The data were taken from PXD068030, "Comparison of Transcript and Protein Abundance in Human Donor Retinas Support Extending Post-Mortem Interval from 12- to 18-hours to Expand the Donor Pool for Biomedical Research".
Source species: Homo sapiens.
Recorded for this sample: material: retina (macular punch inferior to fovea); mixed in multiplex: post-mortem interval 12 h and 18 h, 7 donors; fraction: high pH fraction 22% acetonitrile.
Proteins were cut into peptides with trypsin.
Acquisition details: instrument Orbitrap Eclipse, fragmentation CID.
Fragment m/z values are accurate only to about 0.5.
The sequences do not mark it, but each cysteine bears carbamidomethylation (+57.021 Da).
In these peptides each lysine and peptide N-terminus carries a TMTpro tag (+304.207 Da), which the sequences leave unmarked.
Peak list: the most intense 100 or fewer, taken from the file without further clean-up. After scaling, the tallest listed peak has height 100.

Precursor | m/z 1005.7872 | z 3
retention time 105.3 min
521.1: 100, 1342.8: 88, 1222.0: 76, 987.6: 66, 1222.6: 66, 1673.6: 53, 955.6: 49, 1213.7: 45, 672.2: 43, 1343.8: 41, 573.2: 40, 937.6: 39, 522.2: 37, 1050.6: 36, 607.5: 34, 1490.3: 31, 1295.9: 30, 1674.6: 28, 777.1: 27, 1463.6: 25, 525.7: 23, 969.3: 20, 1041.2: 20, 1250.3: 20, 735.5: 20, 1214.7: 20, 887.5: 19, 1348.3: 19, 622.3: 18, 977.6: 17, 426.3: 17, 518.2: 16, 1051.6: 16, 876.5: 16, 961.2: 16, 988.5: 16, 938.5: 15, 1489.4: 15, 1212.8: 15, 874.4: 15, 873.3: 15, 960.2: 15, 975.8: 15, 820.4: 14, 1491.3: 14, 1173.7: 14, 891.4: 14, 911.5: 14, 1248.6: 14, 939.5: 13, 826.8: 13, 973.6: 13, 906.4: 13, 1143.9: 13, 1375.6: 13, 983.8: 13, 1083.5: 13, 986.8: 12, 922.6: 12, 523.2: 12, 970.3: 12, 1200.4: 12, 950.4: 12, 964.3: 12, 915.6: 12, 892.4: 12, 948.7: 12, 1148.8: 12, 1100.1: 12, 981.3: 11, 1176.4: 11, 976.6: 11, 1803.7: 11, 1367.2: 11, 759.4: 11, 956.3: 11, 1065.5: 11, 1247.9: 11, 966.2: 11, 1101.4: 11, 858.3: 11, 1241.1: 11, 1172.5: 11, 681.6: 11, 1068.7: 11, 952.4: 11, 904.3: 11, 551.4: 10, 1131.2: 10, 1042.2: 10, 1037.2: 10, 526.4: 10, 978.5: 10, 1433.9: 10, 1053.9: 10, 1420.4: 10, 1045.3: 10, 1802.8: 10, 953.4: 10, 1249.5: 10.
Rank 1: FVAISDLYEPIDDGCESQVFCSC
Posterior probability: 99%
Monoisotopic mass: 3014.3309 Da
Cleavages seen: 14 of 22
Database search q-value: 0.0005
Source protein: Rab GDP dissociation inhibitor alpha (GDI1, P31150)
Position in protein: 380-402
Species: Homo sapiens
Observed mass: 3014.340 Da
Termini: one end was not made by the enzyme
Peak labels:
* 426.3 = y3
* 551.4 = b2
* 573.2 = y4
* 607.5 = b8²⁺
* 622.3 = b3
* 672.2 = y5
* 735.5 = b4
* 777.1 = b11²⁺
* 887.5 = y7
* 911.5 = b14-H2O²⁺
* 937.6 = b6
* 938.5 = b6+i
* 1050.6 = b7
* 1051.6 = b7+i
* 1065.5 = b16²⁺
* 1176.4 = y9
* 1213.7 = b8
* 1214.7 = b8+i
* 1222.0 = b19²⁺
* 1295.9 = b20²⁺
* 1342.8 = b9
* 1343.8 = b9+i
* 1375.6 = b21²⁺
* 1463.6 = y12
* 1673.6 = y14
* 1674.6 = y14+i
* 1802.8 = y15
* 1803.7 = y15+i